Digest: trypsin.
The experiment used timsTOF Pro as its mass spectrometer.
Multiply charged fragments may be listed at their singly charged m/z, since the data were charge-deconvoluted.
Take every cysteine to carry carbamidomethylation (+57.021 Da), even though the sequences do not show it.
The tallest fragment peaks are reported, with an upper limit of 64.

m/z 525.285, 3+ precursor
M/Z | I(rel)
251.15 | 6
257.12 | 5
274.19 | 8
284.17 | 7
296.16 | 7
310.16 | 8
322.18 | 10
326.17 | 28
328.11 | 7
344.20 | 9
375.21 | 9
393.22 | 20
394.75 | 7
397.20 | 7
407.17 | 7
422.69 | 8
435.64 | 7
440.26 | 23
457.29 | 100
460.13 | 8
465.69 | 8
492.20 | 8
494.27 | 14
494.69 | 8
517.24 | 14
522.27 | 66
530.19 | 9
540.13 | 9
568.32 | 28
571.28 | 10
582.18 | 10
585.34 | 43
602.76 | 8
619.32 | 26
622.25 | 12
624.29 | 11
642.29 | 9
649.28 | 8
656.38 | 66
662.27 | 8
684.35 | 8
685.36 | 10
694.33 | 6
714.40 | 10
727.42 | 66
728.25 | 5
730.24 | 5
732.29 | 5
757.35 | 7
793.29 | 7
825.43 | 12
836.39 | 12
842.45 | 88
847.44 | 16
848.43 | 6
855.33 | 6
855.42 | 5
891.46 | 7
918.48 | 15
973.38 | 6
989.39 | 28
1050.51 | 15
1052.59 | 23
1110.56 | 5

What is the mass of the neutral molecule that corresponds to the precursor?
The calculation (m/z − 1.00728) × 3 returns 1572.833 Da.

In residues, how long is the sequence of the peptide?
The peptide has 15 residues.

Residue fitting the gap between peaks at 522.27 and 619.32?
The observed gap, 97.05, agrees with the residue mass of proline (P), 97.05.

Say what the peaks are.
457.29 = y4, 585.34 = y5 +Q, 656.38 = y6 +A, 727.42 = y7 +A, 842.45 = y8 +D, 1052.59 = y10 +PL, 322.18 = b3 +AHL, 393.22 = b4 +A, 522.27 = b5 +E, 619.32 = b6 +P, 310.16 = b6++, 847.44 = b8 +LD, 918.48 = b9 +A, 440.26 = y4-NH3, 568.32 = y5-NH3, 825.43 = y8-NH3, 375.21 = b4-H2O, 714.40 = b7-H2O, 494.27 = a5, 251.15 = internal HL, 326.17 = internal PLD

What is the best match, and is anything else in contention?
AHLAEPLDAAQPGKR
How sure: 98%
Other possibilities: none